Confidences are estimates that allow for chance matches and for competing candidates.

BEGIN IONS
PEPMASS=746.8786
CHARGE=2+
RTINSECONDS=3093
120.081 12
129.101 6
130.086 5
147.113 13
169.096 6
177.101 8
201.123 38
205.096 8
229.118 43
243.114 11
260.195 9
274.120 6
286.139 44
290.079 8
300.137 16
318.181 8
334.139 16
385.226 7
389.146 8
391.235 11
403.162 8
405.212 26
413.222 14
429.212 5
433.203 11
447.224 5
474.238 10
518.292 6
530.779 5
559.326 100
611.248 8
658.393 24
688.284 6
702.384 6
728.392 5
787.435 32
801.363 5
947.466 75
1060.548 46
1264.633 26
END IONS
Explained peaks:
- y1, 147.11
- y2, 260.20
- y3, 391.24
- y5, 559.33
- y6, 658.39
- y7, 787.44
- y8, 947.47
- y8^2, 474.24
- y9, 1060.55
- y9^2, 530.78
- y11, 1264.63
- b2, 229.12
- b3, 286.14
- b4, 433.20
- y1-H2O, 129.10
- y1-NH3, 130.09
- a2, 201.12
- a4, 405.21
- int PA, 169.10
- int GF-CO, 177.10
- int GF, 205.10
- int LC(cam), 274.12
- int C(cam)E, 290.08
- int PAM, 300.14
- int GFL, 318.18
- int EGF, 334.14
- int C(cam)EV, 389.15
- int LC(cam)E, 403.16
- int PAMI, 413.22
- int EGFL, 447.22
- immonium F, 120.08
Leading candidate: VEGFLC(cam)EVPAMIK
How sure: 99%
Modified residues: carbamidomethylation on C6; Calculated monoisotopic mass: 1491.7466 Da; Matched intensity: 92%; Order taken from the database: V1-E2, P9-A10

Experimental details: How were the ions fragmented? By HCD. The sample consists of synthetic peptides.